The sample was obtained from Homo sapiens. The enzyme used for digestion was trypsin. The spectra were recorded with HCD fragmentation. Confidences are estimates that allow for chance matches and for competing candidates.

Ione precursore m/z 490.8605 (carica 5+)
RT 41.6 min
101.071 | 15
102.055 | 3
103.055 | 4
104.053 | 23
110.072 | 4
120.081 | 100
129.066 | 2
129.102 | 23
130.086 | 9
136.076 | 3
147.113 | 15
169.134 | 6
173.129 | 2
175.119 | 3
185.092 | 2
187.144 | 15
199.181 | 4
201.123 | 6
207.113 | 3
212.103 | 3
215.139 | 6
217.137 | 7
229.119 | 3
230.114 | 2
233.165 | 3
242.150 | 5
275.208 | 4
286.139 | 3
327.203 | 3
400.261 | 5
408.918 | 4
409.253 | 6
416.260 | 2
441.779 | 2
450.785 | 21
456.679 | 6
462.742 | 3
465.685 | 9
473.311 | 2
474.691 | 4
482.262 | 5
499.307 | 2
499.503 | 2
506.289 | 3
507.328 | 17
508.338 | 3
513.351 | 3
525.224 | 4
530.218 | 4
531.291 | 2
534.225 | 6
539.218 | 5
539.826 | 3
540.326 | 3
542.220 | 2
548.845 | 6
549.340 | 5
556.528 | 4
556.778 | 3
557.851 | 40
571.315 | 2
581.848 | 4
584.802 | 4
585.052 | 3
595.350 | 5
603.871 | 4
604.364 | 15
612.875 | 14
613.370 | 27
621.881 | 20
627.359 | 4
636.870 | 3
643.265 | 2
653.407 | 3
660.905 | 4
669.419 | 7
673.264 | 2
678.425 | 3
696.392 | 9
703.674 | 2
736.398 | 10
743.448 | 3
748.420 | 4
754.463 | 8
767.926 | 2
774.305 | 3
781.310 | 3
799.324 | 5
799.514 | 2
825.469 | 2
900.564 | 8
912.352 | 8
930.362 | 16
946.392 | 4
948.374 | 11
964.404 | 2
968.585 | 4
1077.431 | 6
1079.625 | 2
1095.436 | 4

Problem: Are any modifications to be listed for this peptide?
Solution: No modification to report.

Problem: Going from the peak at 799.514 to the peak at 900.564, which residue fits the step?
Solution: The spacing of 101.050 matches threonine (T), whose residue mass is 101.048.

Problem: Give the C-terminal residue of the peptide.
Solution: K, that is, lysine.

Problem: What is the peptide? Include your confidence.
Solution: MSSHTETSSFLQTLTGRLPTKK
Match confidence: 99%
Runners-up: n/a

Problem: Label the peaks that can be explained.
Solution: 101.071 -> imm. Q, 102.055 -> imm. E, 104.053 -> imm. M, 110.072 -> imm. H, 120.081 -> imm. F, 129.102 -> y1-H2O, 130.086 -> y1-NH3, 147.113 -> y1, 187.144 -> internal TL-CO, 212.103 -> internal QT-H2O, 215.139 -> internal TL, 230.114 -> internal QT, 242.150 -> internal LQ, 275.208 -> y2, 327.203 -> internal PTK, 400.261 -> y7²⁺, 441.779 -> y8-H2O²⁺, 450.785 -> y8²⁺, 465.685 -> b9-H2O²⁺, 473.311 -> y4, 474.691 -> b9²⁺, 507.328 -> y9²⁺, 539.218 -> b10-H2O²⁺, 548.845 -> y10-H2O²⁺, 549.340 -> y10-NH3²⁺, 557.851 -> y10²⁺, 612.875 -> y11-H2O²⁺, 613.370 -> y11-NH3²⁺, 621.881 -> y11²⁺, 669.419 -> y12-H2O²⁺, 673.264 -> b6, 678.425 -> y12²⁺, 743.448 -> y13-NH3²⁺, 774.305 -> b7, 799.514 -> y7, 900.564 -> y8, 930.362 -> b9-H2O, 948.374 -> b9, 1077.431 -> b10-H2O, 1095.436 -> b10

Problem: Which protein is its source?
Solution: Dedicator of cytokinesis protein 7 (DOCK7, Q96N67), residues 962 to 983.